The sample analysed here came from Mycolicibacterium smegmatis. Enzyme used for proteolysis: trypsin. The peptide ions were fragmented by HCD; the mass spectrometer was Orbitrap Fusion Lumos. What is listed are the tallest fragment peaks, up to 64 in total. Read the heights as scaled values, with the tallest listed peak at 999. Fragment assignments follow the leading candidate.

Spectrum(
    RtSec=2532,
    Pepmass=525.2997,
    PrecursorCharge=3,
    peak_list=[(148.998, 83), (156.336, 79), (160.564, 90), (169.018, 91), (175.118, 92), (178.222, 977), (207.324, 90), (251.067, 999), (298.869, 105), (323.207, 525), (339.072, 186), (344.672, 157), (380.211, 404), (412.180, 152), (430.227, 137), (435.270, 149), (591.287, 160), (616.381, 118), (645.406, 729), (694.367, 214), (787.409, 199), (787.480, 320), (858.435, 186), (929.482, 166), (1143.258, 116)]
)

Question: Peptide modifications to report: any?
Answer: Nope.

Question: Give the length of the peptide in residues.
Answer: 14 amino acid residues.

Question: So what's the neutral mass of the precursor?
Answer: First m/z − 1.00728, then × 3: 1572.877 Da.

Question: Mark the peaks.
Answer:
m/z 175.12: y(1) +R
m/z 435.27: y(3) +LF
m/z 645.41: y(5) +PI
m/z 323.21: y(5)^2+
m/z 787.48: y(7) +AA
m/z 591.29: b(5)
m/z 344.67: b(6)^2+ +P
m/z 787.41: b(7) +V
m/z 929.48: b(9) +AA

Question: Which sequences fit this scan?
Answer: FGRTEPVAAPILFR
Certainty: 0.99

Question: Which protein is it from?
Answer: Mycothiol-dependent maleylpyruvate isomerase metal-binding domain-containing protein (MSMEI_0429, I7F5N8), residues 162 to 175.

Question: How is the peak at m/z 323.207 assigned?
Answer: The ion at m/z 323.207 is y(5)^2+, corresponding to the last 5 residues (PILFR), charge 2+.

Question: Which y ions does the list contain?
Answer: y1, y3, y5 and y7.